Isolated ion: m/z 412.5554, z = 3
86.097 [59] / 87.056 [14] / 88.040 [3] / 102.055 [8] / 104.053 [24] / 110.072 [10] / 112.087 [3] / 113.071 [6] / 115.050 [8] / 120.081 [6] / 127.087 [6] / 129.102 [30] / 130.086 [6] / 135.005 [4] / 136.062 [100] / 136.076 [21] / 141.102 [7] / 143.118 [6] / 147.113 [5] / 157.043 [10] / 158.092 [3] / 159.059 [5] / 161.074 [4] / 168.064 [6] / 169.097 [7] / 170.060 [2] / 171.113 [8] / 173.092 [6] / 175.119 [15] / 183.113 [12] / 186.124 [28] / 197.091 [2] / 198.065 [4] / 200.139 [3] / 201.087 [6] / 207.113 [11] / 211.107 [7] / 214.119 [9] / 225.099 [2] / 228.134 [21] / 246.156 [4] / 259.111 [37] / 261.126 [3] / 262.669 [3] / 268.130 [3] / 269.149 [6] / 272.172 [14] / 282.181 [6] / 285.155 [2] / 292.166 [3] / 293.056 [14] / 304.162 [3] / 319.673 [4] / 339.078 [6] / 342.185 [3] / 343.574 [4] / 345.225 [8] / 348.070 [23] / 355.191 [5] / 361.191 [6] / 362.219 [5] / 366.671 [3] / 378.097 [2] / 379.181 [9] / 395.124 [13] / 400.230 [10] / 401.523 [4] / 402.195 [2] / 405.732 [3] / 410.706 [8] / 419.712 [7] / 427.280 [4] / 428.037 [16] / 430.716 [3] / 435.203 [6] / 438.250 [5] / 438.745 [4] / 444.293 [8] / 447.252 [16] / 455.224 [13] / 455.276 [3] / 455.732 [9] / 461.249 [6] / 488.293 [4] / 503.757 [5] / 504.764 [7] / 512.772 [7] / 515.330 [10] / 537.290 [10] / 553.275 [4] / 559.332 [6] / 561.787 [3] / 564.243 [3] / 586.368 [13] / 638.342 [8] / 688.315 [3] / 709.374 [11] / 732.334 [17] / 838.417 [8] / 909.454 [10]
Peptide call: LNVAEATHQPR - almost certain, 99%
Molecular formula: C52H86N18O17
Backbone bonds with an ion: 10 of 10
Protein match: Glutathione hydrolase proenzyme (CCNA_01035, A0A0H3C5B7)
Location: 555-565
Precursor neutral mass: 1234.644 Da
Fragment matches:
86.097 immonium L/I
87.056 immonium N
102.055 immonium E
110.072 immonium H
112.087 immonium R-17
158.092 y1-17
175.119 y1
200.139 a2
211.107 b2-17
228.134 b2
269.149 y4^2
272.172 y2
285.155 int NVA
319.673 y5^2
355.191 y6^2
400.230 y3
410.706 y7-18^2
419.712 y7^2
504.764 y9^2
537.290 y4
553.275 y10-17^2
561.787 y10^2
638.342 y5
709.374 y6
838.417 y7
909.454 y8

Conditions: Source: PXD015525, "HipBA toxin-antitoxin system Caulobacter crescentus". Sample: Caulobacter vibrioides NA1000. Conditions of this sample: strain: NA1000; material: cells; genotype: wild type; time: exponential phase; medium: PYE; extract: SCX fraction, IMAC phosphopeptide enrichment. Proteolysis: trypsin. Precursors were fragmented using HCD; instrument: Q Exactive.